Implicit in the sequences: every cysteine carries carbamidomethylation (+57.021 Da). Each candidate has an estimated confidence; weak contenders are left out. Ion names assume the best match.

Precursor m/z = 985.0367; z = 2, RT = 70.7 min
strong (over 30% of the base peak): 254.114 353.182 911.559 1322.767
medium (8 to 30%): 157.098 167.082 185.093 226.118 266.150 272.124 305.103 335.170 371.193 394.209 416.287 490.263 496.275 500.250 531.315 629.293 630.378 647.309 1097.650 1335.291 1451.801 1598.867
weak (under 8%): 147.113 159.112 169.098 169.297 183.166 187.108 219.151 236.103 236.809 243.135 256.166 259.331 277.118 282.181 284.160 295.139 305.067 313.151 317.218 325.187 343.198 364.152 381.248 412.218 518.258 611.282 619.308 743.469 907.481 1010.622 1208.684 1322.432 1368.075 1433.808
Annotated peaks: y1 at 147.113, a2 at 157.098, int. SV-28 at 159.112, b2-18 at 167.082, int. PA at 169.098, b2 at 185.093, int. SV at 187.108, int. PQ at 226.118, b3-18 at 254.114, int. PSV-18 at 266.150, b3 at 272.124, int. FE at 277.118, int. PAL at 282.181, int. PSV at 284.160, int. PQS-18 at 295.139, int. PQS at 313.151, y3 at 317.218, a4 at 343.198, b4-18 at 353.182, b4 at 371.193, int. VPAL at 381.248, int. PQSV at 412.218, y4 at 416.287, a5 at 490.263, int. PALVD at 496.275, b5-18 at 500.250, b5 at 518.258, y5 at 531.315, a6 at 619.308, b6-18 at 629.293, y6 at 630.378, b6 at 647.309, y7 at 743.469, y9 at 911.559, y10 at 1010.622, y11 at 1097.650, y12-17 at 1208.684, y13 at 1322.767, y14-18 at 1433.808, y14 at 1451.801, y15 at 1598.867
Potential peptides:
- SPSVFEPQSVPALVDVGLK (confidence 99%)
Mods: none; Molecular formula: C90H145N21O28; Monoisotopic mass: 1968.0568 Da; Error: +1.0 ppm; Explained intensity: 85%; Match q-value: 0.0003; Observed mass: 1968.059 Da

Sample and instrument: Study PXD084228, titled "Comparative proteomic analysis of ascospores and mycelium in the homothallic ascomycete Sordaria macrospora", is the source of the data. This one is from Sordaria macrospora. The study compares the proteomes of wild-type Sordaria macrospora sexual spores (ascospores) and vegetative mycelium to understand spore stress resistance. Three biological replicates per stage were analysed by label-free quantitative LC-MS after gel fractionation of each sample. Peptides were generated by digestion with trypsin. Instrument used: Q Exactive HF. Fragmentation used: HCD.